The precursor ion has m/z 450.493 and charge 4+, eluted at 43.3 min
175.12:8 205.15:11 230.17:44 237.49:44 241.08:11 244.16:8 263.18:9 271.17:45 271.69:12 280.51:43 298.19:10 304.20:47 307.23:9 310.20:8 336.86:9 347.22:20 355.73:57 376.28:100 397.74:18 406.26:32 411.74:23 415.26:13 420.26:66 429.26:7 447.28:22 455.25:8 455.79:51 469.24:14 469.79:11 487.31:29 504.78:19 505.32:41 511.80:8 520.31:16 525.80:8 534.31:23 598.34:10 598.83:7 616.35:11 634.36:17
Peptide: [TMT6plex]-RRVS[Phospho]EVEEEK[TMT6plex] (99%)
Theoretical neutral mass: 1797.9392 Da
Explained intensity: 47%
Bond coverage: 5 of 9
Protein's organism: Homo sapiens
Neutral mass: 1797.943 Da
Order not shown by the fragments: R1-R2, V3-E5, V6-E7
Fragment matches:
| m/z | ion |
|---|---|
| 230.17 | tag ion |
| 244.16 | y2-H2O++ |
| 263.18 | b2-NH3++ |
| 271.69 | b2++ |
| 355.73 | b4-H3PO4++ |
| 376.28 | y1 |
| 420.26 | b5-H3PO4++ |
| 469.24 | b5++ |
| 469.79 | b6-H3PO4++ |
| 487.31 | y2-H2O |
| 505.32 | y2 |
| 534.31 | b7-H3PO4++ |
| 598.83 | b8-H3PO4++ |
| 616.35 | y3-H2O |
| 634.36 | y3 |

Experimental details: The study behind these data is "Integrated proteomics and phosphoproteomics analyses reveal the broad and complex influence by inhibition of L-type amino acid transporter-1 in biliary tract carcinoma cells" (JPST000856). In terms of species, the sample is from Homo sapiens. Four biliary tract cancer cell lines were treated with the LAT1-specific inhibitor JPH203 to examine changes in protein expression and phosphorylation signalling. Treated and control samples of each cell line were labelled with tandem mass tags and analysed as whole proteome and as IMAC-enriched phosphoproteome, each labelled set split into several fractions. Sample conditions: strain: HuCCT1; material: biliary tract cancer cells; extract: IMAC phosphopeptide enrichment. The enzyme used for digestion was trypsin. Recorded on Q Exactive.